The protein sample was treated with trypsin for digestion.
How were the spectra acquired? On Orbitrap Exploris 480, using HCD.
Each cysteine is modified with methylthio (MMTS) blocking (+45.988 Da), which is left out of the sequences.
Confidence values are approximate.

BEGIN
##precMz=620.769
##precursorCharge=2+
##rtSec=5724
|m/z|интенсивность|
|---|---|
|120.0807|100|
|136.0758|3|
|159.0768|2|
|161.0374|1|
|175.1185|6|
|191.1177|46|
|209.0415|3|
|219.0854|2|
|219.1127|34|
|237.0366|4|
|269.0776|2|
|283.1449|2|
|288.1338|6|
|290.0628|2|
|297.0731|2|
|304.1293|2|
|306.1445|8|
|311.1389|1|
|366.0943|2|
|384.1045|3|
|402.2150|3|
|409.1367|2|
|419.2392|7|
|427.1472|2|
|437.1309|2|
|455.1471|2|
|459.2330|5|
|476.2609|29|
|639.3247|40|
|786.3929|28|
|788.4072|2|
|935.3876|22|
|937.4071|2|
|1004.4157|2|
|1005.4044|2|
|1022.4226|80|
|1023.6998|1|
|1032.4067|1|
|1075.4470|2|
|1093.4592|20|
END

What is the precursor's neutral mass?
M = (m/z − 1.00728) × 2 = 1239.523 Da.

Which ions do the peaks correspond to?
175.12 y1, 419.24 y3, 476.26 y4, 639.32 y5, 786.39 y6, 935.39 y7, 1022.42 y8, 1093.46 y9, 219.11 b2, 306.14 b3, 402.22 y3-NH3, 459.23 y4-NH3, 1004.42 y8-H2O, 1005.40 y8-NH3, 1075.45 y9-H2O, 288.13 b3-H2O, 437.13 b4-H2O, 191.12 a2, 159.08 int. AS, 209.04 int. SC-CO, 237.04 int. SC, 269.08 int. CF-CO, 283.14 int. FY-CO, 297.07 int. CF, 311.14 int. FY, 366.09 int. SCF-H2O, 384.10 int. SCF, 120.08 imm. F, 136.08 imm. Y

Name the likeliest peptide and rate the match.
{"FASCFYGPFR": "99%"}

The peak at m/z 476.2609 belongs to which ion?
The ion y4 gives the peak at m/z 476.2609; it corresponds to the last 4 residues (GPFR), charge 1+.

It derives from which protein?
Delta-aminolevulinic acid dehydratase (Alad, P06214), residues 200 to 209.